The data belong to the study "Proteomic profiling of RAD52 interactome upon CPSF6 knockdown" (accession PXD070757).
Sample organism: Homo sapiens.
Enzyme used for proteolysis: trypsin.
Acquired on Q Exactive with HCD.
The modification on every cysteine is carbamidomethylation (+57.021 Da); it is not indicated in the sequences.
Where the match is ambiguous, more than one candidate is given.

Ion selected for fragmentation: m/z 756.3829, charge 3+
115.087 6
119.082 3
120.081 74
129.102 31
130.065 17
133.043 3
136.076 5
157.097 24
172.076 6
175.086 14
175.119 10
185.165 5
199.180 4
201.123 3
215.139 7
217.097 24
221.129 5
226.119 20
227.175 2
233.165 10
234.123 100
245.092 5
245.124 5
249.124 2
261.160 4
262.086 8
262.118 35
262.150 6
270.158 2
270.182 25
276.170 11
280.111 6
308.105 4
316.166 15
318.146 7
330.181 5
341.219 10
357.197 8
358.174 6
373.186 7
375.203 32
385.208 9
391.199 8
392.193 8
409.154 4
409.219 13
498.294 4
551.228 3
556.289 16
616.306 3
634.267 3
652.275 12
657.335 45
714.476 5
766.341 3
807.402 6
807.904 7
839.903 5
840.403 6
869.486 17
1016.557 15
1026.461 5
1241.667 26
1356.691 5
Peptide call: NFITCFKDPQFLVTFFSR, 99%
Modifications: only the fixed ones
Calculated mass: 2266.1245 Da
Precursor error: +1.0 ppm
Explained intensity: 66%
Cleavages seen: 11 of 17
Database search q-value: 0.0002
Order not fixed by the main ion series: N1-F2, T4-K7, P9-Q10, L12-V13
Peak annotations:
115.087 6 unknown
119.082 3 unknown
120.081 74 imm(F)
129.102 31 unknown
130.065 17 unknown
133.043 3 imm(C(cam))
136.076 5 unknown
157.097 24 unknown
172.076 6 unknown
175.086 14 unknown
175.119 10 y1+
185.165 5 unknown
199.180 4 unknown
201.123 3 int(VT)
215.139 7 int(IT)
217.097 24 unknown
221.129 5 int(TF-CO)
226.119 20 int(PQ)
227.175 2 unknown
233.165 10 int(FI-CO)
234.123 100 a2+
245.092 5 b2-NH3+
245.124 5 y2-NH3+
249.124 2 int(TF)
261.160 4 int(FI)
262.086 8 int(TC)
262.118 35 b2+
262.150 6 y2+
270.158 2 unknown
270.182 25 unknown
276.170 11 int(FK)
280.111 6 int(CF-CO)
308.105 4 int(CF)
316.166 15 unknown
318.146 7 unknown
330.181 5 unknown
341.219 10 unknown
357.197 8 unknown
358.174 6 b3-NH3+
373.186 7 int(PQF)
375.203 32 b3+
385.208 9 unknown
391.199 8 int(FKD)
392.193 8 y3-NH3+
409.154 4 int(TCF)
409.219 13 y3+
498.294 4 unknown
551.228 3 int(CFKD)
556.289 16 y4+
616.306 3 unknown
634.267 3 unknown
652.275 12 unknown
657.335 45 y5+
714.476 5 unknown
766.341 3 unknown
807.402 6 unknown
807.904 7 unknown
839.903 5 unknown
840.403 6 unknown
869.486 17 y7+
1016.557 15 y8+
1026.461 5 b8+
1241.667 26 y10+
1356.691 5 y11+